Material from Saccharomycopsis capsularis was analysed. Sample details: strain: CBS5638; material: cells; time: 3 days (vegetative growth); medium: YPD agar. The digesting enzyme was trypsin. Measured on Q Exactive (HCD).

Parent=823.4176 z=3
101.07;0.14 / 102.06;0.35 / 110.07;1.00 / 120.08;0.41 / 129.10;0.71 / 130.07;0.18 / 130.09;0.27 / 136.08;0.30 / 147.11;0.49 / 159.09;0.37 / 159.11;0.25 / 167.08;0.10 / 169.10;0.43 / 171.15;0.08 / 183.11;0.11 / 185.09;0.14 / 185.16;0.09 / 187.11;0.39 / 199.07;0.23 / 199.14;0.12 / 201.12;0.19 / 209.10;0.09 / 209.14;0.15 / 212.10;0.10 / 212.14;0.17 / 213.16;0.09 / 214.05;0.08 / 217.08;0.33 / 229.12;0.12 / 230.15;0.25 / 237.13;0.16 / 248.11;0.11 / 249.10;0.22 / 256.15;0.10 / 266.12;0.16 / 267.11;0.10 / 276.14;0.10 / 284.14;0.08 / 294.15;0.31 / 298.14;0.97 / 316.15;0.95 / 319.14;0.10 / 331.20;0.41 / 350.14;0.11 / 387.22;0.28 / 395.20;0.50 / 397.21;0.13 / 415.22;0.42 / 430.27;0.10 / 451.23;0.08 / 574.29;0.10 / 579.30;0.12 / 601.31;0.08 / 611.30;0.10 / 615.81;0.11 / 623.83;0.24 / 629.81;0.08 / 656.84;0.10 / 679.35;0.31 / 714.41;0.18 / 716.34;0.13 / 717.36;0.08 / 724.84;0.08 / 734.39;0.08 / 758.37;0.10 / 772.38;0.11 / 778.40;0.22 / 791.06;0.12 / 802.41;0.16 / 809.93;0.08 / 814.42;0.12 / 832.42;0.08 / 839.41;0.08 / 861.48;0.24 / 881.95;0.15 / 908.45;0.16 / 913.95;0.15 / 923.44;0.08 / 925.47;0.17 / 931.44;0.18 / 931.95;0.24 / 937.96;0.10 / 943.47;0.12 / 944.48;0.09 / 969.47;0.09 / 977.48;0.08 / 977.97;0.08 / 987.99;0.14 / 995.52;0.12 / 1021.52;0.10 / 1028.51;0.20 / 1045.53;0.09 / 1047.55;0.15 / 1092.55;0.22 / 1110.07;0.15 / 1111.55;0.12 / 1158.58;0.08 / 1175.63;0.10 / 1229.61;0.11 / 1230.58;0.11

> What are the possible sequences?
VSEVVQHELAHQWFGNLVTM[Oxidation]K (0.99)

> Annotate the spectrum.
* 110.07 = H immonium
* 298.14 = b3-18
* 316.15 = b3
* 129.10 = y1-18
* 395.20 = y3
* 147.11 = y1
* 169.10 = b2-18
* 415.22 = b4
* 120.08 = F immonium
* 331.20 = y3-64
* 187.11 = b2
* 159.09 = W immonium
* 102.06 = E immonium
* 217.08 = SE internal
* 679.35 = b12^2
* 294.15 = y2
* 387.22 = a4
* 130.09 = y1-17
* 159.11 = a2
* 230.15 = y2-64
* 861.48 = y8-64
* 199.07 = SE-18 internal
* 249.10 = HE-18 internal
* 1092.55 = b10
* 778.40 = y7
* 1028.51 = b18-18^2
* 201.12 = VT internal
* 931.44 = b16^2
* 714.41 = y7-64
* 925.47 = y8
* 266.12 = QH internal
* 908.45 = b8
* 881.95 = y15-64^2
* 1047.55 = y9-64
* 913.95 = y15^2
* 101.07 = Q immonium
* 987.99 = b17^2
* 397.21 = b4-18
* 1111.55 = y9
* 229.12 = EV internal
* 199.14 = VV internal
* 1229.61 = b11
* 772.38 = b13^2
* 183.11 = VT-18 internal
* 267.11 = HE internal
* 430.27 = y4-64
* 611.30 = y10-18^2
* 1021.52 = b9
* 276.14 = y2-18
* 213.16 = LV internal
* 969.47 = y16-17^2
* 185.16 = LV-28 internal
* 209.10 = AH internal
* 451.23 = HELA internal
* 977.97 = y16^2
* 171.15 = VV-28 internal

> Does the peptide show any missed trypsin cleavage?
No, none.

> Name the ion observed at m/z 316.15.
That peak, m/z 316.15, is b3: the first 3 residues (VSE), charge 1+.

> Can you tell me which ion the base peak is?
The peak at m/z 110.07 is the ion H immonium, which here means the immonium ion of histidine.